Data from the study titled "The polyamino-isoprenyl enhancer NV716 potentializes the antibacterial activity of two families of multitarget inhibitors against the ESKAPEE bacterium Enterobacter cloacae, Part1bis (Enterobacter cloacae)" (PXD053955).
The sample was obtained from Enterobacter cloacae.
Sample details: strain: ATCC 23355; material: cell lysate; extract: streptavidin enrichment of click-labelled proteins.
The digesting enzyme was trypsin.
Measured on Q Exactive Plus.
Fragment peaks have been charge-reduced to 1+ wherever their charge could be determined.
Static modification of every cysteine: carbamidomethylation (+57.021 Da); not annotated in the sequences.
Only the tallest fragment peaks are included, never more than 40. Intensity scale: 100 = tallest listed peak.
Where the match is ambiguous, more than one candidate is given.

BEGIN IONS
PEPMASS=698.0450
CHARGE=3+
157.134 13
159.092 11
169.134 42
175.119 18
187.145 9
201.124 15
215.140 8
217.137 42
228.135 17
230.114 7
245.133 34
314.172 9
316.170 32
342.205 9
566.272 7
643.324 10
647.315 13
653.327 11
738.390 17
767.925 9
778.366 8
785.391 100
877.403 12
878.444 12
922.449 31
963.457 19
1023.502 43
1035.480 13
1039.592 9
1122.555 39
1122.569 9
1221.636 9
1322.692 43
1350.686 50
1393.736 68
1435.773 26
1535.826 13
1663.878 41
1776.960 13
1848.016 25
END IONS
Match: LMAIEVLTVVTHPSNPSQR [99%]
PTMs: none
Molecular formula: C91H154N26O28S
Monoisotopic mass: 2091.1147 Da
Precursor mass error: -0.7 ppm
Share of listed intensity explained: 59%
Cleavages seen: 12 of 18
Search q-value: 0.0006
Precursor neutral mass: 2091.113 Da
Stretches of unproven order: L1-M2, P13-Q18
Assigned peaks: {"175.119": "y1", "187.145": "internal LT-CO", "201.124": "internal TV", "215.140": "internal LT", "217.137": "a2", "245.133": "b2", "314.172": "internal AIE", "316.170": "b3", "342.205": "internal IEV", "653.327": "y12-NH3 2+", "767.925": "y14 2+", "785.391": "y7", "922.449": "y8", "1023.502": "y9", "1122.569": "y10", "1221.636": "y11", "1322.692": "y12", "1435.773": "y13", "1663.878": "y15", "1776.960": "y16", "1848.016": "y17"}